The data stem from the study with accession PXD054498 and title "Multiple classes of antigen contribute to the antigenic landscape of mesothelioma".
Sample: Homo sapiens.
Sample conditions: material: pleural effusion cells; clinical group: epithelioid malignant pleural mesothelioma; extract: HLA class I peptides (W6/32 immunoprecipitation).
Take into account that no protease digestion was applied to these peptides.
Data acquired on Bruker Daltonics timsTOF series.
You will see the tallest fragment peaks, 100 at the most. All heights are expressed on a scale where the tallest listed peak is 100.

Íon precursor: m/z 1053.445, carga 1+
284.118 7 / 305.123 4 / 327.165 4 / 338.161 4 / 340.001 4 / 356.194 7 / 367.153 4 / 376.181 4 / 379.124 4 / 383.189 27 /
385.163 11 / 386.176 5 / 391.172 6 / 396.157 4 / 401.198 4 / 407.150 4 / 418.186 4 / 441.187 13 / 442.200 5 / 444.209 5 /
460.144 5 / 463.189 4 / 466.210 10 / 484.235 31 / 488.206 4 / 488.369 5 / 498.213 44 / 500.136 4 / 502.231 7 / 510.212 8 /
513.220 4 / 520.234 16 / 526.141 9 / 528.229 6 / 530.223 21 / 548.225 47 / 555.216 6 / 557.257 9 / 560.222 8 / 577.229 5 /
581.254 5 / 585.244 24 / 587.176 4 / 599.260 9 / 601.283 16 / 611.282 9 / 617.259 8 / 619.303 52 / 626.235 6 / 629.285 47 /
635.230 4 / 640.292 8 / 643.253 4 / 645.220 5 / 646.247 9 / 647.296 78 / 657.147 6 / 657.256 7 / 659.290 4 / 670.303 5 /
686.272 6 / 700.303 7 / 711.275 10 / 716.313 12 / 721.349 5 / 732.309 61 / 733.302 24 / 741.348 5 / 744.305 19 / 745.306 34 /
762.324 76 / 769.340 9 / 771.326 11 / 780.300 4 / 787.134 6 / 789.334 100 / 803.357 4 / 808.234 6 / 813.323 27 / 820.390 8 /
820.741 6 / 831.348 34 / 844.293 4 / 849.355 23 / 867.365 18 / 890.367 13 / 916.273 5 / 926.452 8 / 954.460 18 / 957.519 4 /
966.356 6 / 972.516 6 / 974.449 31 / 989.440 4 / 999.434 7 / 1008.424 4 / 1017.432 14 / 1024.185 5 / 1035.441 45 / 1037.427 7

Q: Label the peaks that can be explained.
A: 407.15 -> y3+ +DSW, 732.31 -> y6+ +PEV, 789.33 -> y7+ +G, 890.37 -> y8+ +T, 548.23 -> b5+, 647.30 -> b6+ +V, 762.32 -> b7+ +D, 849.36 -> b8+ +S, 488.21 -> y4-H2O+, 617.26 -> y5-H2O+, 771.33 -> y7-H2O+, 530.22 -> b5-H2O+, 629.29 -> b6-H2O+, 744.31 -> b7-H2O+, 831.35 -> b8-H2O+, 520.23 -> a5+, 619.30 -> a6+, 1035.44 -> prec-H2O+, 284.12 -> int. GPE, 383.19 -> int. GPEV, 385.16 -> int. TGPE, 441.19 -> int. PEVD, 528.23 -> int. PEVDS, 733.30 -> y6+ 13C

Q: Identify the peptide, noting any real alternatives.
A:
1. YTGPEVDSW: 99%

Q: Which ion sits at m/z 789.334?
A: mz=789.334; ion=y7+; description=the last 7 residues (GPEVDSW), charge 1+

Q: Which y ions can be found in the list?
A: y3, y6, y7 and y8.

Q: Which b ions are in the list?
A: b5, b6, b7 and b8.